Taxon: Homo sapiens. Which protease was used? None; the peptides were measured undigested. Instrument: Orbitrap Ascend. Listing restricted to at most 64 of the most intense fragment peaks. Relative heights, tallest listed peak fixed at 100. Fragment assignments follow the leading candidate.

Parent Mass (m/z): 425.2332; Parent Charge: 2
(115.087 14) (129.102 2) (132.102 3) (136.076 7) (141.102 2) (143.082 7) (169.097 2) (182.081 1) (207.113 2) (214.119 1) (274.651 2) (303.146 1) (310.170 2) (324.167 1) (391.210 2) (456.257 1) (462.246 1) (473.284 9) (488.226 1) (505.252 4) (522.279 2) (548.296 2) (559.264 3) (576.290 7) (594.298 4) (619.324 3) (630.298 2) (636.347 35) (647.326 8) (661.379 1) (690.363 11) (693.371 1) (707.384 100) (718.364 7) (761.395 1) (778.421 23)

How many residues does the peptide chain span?
It has 8 residues.

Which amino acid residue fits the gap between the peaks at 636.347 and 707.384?
That is a gap of 71.037, so it matches alanine (A) (residue mass 71.037).

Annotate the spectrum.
{"y6": 707.384, "y5": 636.347, "y7": 778.421, "a2": 115.087, "y6-NH3": 690.363, "y4": 473.284, "b6": 647.326, "b2": 143.082, "b7": 718.364, "imm. Y": 136.076, "internal-AYRN": 505.252, "y5-NH3": 619.324, "y1": 132.102, "internal-AYR": 391.210, "b6-NH3": 630.298, "y4-NH3": 456.257, "b3": 214.119, "y7-NH3": 761.395, "b6++": 324.167, "internal-AAYR": 462.246}

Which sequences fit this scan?
AAAYRNAL
Reliability: confident, 99%

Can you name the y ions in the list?
y1, y4, y5, y6 and y7.

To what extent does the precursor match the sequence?
The mass error is +1.6 ppm, as the calculated m/z is 425.2325.